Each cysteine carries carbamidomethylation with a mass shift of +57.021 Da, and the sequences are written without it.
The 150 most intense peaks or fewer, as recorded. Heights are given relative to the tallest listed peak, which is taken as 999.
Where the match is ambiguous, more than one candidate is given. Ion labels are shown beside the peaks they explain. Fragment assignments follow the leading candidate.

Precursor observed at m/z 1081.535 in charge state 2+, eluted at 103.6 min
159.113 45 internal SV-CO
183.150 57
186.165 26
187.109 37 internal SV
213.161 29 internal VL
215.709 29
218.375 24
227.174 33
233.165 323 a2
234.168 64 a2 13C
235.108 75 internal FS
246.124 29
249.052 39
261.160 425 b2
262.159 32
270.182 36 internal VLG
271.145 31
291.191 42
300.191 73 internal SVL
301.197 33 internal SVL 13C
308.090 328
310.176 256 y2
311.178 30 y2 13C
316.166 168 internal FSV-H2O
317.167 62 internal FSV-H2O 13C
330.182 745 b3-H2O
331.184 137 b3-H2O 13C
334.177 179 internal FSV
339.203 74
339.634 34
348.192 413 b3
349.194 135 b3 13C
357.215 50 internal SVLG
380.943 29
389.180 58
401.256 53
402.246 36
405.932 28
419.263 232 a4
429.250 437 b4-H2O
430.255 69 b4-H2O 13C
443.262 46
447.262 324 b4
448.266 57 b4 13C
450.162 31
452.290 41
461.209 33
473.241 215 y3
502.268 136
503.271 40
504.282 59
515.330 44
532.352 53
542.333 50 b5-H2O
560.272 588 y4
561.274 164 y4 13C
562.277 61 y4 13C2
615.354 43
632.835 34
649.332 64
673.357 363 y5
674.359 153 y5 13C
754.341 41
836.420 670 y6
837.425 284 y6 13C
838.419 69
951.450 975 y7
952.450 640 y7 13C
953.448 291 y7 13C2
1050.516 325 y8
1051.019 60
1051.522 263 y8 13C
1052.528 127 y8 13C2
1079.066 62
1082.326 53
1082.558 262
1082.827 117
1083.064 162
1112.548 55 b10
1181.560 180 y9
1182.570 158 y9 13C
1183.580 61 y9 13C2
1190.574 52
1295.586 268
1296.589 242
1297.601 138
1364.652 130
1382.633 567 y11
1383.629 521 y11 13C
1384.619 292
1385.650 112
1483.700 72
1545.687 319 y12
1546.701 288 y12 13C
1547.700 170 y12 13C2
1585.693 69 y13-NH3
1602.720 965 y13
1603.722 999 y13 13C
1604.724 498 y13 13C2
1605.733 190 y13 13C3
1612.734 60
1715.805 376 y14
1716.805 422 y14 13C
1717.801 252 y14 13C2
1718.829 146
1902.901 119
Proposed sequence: IFSVLGYSNMVN[Deamidated]YISYYK [99%]
Mods: deamidation on N12
Elemental formula: C103H148N20O29S
Theoretical neutral mass: 2161.0442 Da
Share of listed intensity explained: 79%
Bonds covered: 14 of 17
Neutral mass: 2161.055 Da
Order taken from the database: I1-F2, S8-N9, Y17-K18

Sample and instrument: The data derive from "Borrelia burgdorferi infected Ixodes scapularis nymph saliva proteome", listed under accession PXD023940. Sample conditions: organism: Ixodes scapularis; material: saliva. Digested with trypsin. Mass spectrometer used: Q Exactive.